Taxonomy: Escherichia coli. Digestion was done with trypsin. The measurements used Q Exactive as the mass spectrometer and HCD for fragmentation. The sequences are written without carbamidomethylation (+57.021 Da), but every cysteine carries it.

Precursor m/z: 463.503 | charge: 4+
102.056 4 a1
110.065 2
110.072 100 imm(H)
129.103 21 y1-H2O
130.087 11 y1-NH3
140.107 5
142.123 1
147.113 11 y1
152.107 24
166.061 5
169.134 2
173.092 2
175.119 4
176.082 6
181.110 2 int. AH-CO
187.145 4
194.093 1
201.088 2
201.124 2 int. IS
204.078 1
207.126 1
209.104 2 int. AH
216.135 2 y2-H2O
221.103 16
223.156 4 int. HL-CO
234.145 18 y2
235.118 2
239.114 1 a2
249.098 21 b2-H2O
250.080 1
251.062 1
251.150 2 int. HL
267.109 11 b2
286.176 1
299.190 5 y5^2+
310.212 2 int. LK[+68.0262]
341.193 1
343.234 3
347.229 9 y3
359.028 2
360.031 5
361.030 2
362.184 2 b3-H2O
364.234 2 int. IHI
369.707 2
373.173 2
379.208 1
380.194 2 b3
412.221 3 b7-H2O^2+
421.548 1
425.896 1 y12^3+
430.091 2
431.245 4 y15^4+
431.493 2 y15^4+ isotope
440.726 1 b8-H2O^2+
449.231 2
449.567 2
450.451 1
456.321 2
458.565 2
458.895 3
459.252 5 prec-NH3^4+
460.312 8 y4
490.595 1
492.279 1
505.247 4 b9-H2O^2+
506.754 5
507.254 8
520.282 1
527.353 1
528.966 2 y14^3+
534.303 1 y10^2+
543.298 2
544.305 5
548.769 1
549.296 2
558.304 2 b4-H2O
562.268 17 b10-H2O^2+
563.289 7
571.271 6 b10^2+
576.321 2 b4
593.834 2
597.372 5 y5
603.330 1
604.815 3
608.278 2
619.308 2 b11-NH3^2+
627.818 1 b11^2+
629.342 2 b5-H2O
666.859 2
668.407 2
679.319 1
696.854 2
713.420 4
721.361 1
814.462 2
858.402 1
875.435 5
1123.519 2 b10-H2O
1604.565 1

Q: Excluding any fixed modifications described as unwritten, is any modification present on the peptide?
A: Yes, crotonylation on K4.

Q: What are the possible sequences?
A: EHLK[+68.0262]AHGGENIHIISK, probability 99%